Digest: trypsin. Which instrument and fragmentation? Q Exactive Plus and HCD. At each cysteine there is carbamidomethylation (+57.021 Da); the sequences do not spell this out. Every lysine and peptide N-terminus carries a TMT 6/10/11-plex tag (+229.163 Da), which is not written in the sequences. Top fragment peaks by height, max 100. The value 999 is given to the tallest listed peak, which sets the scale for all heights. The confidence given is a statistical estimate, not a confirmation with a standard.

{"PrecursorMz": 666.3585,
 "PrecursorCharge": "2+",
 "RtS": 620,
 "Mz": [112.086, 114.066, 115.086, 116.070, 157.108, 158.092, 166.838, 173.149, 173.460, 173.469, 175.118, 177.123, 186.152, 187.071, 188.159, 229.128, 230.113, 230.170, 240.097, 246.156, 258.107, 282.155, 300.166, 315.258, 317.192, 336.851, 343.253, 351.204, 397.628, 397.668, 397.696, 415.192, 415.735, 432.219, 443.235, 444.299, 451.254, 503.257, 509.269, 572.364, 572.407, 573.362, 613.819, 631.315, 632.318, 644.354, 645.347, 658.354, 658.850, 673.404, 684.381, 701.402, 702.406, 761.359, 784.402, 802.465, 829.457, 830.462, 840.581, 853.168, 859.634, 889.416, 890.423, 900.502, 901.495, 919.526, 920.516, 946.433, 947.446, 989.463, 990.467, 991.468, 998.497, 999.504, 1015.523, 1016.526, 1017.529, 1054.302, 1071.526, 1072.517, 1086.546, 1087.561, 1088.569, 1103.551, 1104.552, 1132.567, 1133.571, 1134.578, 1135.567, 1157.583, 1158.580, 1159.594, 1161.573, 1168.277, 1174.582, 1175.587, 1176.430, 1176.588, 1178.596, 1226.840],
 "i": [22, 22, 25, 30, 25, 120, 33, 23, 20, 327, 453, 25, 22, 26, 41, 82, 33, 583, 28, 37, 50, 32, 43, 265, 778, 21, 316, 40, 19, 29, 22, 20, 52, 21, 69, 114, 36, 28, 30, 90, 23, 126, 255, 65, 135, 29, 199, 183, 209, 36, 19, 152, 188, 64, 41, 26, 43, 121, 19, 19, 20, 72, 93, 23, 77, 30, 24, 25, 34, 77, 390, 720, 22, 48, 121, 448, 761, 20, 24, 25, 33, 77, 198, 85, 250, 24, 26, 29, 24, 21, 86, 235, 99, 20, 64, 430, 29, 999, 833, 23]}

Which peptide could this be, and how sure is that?
ITQEQADAAR, firm

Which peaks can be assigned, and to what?
175.12 -> y1; 246.16 -> y2; 317.19 -> y3; 432.22 -> y4; 503.26 -> y5; 631.32 -> y6; 989.46 -> y9; 343.25 -> b1; 444.30 -> b2; 572.36 -> b3; 701.40 -> b4; 829.46 -> b5; 900.50 -> b6; 1015.52 -> b7; 157.11 -> y1-18; 158.09 -> y1-17; 229.13 -> y2-17; 300.17 -> y3-17; 415.19 -> y4-17; 684.38 -> b4-17; 998.50 -> b7-17; 315.26 -> a1; 673.40 -> a4; 258.11 -> int. ADA; 112.09 -> imm. R-17; 230.17 -> tag ion

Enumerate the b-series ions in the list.
b1, b2, b3, b4, b5, b6 and b7.

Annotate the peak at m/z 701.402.
The m/z 701.402 peak is b4, meaning the first 4 residues (ITQE), charge 1+.